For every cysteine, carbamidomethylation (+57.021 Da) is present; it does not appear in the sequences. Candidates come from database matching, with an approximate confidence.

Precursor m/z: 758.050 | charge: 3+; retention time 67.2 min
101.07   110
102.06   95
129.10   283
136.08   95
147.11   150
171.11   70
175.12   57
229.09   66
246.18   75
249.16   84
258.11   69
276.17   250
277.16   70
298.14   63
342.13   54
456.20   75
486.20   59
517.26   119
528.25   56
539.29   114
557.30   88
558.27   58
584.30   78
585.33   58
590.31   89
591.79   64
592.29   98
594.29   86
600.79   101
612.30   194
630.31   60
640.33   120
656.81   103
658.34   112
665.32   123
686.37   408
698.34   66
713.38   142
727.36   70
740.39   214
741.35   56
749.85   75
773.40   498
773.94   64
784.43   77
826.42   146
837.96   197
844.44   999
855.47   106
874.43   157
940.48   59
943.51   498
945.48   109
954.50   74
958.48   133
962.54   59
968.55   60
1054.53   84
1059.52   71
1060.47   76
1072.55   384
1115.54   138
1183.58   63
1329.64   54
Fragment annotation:
mz,ion
147.11,y1 +K
246.18,y2 +V
686.37,y6
773.40,y7 +S
943.51,y9 +VA
557.30,b5
658.34,b6 +T
844.44,b8 +SV
958.48,b9 +N
600.79,b11^2+ +NQ
665.32,b12^2+ +E
129.10,y1-18
539.29,b5-18
640.33,b6-18
727.36,b7-18
826.42,b8-18
940.48,b9-18
528.25,b10-17^2+
591.79,b11-18^2+
592.29,b11-17^2+
656.81,b12-17^2+
102.06,a1
171.11,internal VA
229.09,internal NN
258.11,internal QE
342.13,internal PED
486.20,internal NNQE
101.07,immonium Q
Possible identities:
- EGEKITSVNNQEVASPEDVVK (very high)
PTMs: none
Molecular formula: C95H158N26O38
Intensity explained: 56%
Backbone bonds with an ion: 10 of 20
Source protein: Probable periplasmic serine endoprotease DegP-like (degP1, Q1MJC5)
Taxon: Rhizobium johnstonii

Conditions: enzyme=trypsin. Instrument: Orbitrap Exploris 480, HCD.